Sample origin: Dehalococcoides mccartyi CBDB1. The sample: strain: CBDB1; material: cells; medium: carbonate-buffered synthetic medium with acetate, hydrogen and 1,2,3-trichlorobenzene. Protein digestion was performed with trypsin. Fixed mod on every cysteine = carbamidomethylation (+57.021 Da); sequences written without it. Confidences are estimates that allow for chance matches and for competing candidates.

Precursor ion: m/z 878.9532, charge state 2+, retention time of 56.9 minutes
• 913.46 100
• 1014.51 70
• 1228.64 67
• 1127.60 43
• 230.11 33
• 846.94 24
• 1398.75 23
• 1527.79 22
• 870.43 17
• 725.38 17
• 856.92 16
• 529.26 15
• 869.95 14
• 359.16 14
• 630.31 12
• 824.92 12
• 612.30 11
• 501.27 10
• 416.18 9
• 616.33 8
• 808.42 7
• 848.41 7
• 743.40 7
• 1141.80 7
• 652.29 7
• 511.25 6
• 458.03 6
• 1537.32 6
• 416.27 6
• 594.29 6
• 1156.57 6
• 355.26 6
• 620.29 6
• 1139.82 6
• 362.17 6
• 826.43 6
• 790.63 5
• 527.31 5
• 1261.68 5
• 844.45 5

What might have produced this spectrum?
1. TQEGLTLTPAEGVDTPK, probability 0.99

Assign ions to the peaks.
y6 = 616.33, y9 = 913.46, y10 = 1014.51, y11 = 1127.60, y12 = 1228.64, y14 = 1398.75, y15 = 1527.79, b2 = 230.11, b3 = 359.16, b4 = 416.18, b5 = 529.26, b6 = 630.31, b7 = 743.40, b8 = 844.45, b5-H2O = 511.25, b6-H2O = 612.30, b7-H2O = 725.38, b8-H2O = 826.43, a5 = 501.27, p-H2O++ = 869.95

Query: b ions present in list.
b2, b3, b4, b5, b6, b7 and b8.

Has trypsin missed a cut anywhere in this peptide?
It has none.

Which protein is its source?
ABC transporter, ATP-binding protein (cbdbA1289, A0A916KMZ5), residues 255 to 271.